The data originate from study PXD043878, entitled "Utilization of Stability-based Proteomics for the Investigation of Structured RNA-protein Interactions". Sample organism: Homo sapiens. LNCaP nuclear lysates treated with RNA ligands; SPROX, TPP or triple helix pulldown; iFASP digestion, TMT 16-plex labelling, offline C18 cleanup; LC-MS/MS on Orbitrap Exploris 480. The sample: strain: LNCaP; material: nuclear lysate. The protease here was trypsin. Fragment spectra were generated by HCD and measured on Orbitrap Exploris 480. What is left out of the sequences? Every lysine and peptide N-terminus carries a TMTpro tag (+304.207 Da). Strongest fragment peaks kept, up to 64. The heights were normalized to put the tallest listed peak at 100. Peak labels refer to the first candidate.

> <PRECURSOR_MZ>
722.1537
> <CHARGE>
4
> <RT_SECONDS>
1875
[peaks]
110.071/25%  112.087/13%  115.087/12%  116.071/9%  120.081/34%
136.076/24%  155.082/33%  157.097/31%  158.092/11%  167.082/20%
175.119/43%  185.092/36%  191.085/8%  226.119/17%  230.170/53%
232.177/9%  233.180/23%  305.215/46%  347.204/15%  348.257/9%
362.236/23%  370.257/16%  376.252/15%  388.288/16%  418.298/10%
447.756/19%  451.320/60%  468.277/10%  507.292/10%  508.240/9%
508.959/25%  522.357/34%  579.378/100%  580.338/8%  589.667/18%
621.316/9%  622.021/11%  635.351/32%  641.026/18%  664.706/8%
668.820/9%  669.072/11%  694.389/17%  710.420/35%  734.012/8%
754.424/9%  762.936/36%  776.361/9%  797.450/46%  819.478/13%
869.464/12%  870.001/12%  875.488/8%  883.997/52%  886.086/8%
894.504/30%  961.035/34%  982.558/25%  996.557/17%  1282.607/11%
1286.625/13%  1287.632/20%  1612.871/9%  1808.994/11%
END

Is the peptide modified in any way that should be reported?
No, none.

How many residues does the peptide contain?
A total of 19 residues.

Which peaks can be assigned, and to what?
451.32 -> y1 +K | 522.36 -> y2 +A | 579.38 -> y3 +G | 710.42 -> y4 +M | 797.45 -> y5 +S | 894.50 -> y6 +P | 447.76 -> y6^2 | 762.94 -> b8^2 | 508.96 -> b8^3 | 819.48 -> b9^2 +L | 884.00 -> b10^2 +E | 589.67 -> b10^3 | 622.02 -> b11^3 +P | 961.04 -> b12^2 +G | 641.03 -> b12^3 | 996.56 -> b13^2 +A | 664.71 -> b13^3 | 347.20 -> y4-17^2 | 754.42 -> b8-17^2 | 875.49 -> b10-17^2 | 155.08 -> PG internal | 157.10 -> PS-28 internal | 167.08 -> PS-18 internal | 185.09 -> PS internal | 226.12 -> PGA internal | 112.09 -> immonium R-17 | 305.22 -> intact tag

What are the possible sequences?
KTTARDQDLEPGAPSMGAK
Confidence: confident, 99%

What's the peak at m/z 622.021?
m/z 622.021 is assigned as b11^3, that is, the first 11 residues (KTTARDQDLEP), charge 3+.

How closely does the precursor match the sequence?
Theoretical m/z = 722.1547, thus error = -1.4 ppm.

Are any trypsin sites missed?
Number missed: 2, directly after K1 and R5.

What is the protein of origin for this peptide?
Bifunctional glutamate/proline--tRNA ligase (EPRS1, P07814), residues 1459 to 1477.